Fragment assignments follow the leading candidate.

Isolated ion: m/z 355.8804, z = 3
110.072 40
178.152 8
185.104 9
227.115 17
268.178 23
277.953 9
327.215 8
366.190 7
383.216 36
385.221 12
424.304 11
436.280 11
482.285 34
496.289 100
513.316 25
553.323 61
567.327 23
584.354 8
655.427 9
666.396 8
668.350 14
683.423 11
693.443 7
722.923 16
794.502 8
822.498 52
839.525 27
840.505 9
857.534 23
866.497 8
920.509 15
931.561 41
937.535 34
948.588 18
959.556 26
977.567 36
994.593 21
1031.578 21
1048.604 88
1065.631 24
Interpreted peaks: 110.072 (imm(H)), 227.115 (y2), 268.178 (b2-NH3), 327.215 (int. AVR), 366.190 (y3-NH3), 383.216 (y3), 385.221 (int. RLD), 482.285 (y4), 496.289 (b4-NH3), 513.316 (b4), 553.323 (y5), 567.327 (b5-NH3), 584.354 (b5), 655.427 (a6), 666.396 (b6-NH3), 668.350 (y6), 683.423 (b6), 822.498 (b7-NH3), 839.525 (b7), 920.509 (y8-NH3), 937.535 (y8), 959.556 (b8-NH3), 1065.631 (precursor)
Candidates:
1. KRLDAVRHA | very high
PTMs: none
Elemental formula: C45H80N18O12
Intensity explained: 64%
Backbone bonds with an ion: 6 of 8
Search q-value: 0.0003
Protein: E3 ubiquitin-protein transferase MAEA (MAEA, Q7L5Y9)
Location: 213-221
Organism: Homo sapiens

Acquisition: Taxonomy: Homo sapiens. Sample conditions: strain: HCT116; material: colon cancer cells. The spectra come from peptides that were not subjected to protease digestion. Instrument: Orbitrap Fusion Lumos.